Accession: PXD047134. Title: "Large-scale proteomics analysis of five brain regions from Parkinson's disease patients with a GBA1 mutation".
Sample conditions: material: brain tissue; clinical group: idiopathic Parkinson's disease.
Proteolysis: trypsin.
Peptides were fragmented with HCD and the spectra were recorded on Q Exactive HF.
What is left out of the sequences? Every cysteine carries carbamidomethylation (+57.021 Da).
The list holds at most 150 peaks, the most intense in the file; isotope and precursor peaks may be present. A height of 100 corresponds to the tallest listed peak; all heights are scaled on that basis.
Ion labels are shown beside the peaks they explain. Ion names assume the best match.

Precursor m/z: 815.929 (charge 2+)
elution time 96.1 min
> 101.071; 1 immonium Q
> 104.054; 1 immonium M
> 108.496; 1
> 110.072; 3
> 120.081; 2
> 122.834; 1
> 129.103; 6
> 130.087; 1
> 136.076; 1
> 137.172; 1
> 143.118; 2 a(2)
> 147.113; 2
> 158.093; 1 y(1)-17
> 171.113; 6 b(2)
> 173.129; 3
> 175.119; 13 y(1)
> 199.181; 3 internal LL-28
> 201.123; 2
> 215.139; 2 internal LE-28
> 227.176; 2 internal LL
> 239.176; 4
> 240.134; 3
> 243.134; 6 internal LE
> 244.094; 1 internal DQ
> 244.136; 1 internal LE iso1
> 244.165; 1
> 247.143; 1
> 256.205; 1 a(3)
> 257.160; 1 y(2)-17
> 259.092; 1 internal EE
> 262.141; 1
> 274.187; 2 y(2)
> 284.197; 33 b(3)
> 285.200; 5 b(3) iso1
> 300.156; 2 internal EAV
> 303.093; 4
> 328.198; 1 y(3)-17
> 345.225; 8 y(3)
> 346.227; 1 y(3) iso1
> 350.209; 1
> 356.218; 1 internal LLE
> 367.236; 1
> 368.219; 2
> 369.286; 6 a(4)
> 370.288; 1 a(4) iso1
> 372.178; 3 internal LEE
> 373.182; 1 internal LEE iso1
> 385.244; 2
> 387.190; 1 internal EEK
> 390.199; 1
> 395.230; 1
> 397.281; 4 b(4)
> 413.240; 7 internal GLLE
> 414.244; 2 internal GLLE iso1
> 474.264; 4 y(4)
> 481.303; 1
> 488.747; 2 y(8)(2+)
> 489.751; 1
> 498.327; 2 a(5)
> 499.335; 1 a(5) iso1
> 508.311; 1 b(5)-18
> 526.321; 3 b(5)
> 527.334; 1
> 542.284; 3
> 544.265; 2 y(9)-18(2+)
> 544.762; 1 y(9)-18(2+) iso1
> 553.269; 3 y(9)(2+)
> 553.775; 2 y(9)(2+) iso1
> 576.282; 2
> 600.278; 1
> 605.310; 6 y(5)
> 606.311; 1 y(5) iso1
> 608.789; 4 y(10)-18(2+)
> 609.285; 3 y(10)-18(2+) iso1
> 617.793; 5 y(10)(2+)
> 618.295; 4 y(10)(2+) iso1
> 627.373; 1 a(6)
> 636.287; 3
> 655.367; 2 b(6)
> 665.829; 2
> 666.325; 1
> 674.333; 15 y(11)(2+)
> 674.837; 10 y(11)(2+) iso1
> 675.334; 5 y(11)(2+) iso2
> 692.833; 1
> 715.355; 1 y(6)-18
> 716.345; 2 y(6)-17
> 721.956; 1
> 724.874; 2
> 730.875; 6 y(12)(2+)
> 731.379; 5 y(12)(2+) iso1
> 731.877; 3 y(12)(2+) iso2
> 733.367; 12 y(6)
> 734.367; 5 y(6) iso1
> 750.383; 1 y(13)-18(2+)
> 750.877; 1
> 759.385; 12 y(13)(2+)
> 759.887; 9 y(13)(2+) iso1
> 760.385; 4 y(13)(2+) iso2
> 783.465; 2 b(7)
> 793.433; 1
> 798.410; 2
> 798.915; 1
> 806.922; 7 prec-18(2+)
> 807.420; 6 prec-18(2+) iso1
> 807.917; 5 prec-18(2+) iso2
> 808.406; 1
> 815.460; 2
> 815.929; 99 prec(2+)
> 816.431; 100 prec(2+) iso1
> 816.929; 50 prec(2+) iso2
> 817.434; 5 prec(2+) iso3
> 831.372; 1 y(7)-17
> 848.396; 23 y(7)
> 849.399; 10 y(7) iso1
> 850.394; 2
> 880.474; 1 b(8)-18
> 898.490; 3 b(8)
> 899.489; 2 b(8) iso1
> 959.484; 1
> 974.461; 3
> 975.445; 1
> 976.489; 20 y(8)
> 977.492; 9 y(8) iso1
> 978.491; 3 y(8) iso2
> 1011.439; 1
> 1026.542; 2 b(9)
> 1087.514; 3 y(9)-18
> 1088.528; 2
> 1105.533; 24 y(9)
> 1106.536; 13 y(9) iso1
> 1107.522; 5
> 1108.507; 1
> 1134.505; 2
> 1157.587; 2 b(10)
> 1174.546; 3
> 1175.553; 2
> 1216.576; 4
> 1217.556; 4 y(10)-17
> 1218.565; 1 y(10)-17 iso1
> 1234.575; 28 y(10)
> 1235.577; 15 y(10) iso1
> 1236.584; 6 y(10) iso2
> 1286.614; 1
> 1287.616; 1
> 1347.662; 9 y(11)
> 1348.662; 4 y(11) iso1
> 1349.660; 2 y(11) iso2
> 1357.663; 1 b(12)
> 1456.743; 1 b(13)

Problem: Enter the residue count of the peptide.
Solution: 14 amino acid residues.

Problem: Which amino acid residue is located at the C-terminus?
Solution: It is arginine (R).

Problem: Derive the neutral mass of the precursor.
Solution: 1629.843 Da, which is the difference m/z − 1.00728 multiplied by 2.

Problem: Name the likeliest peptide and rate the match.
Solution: LGLLEEKDQMEAVR, 99%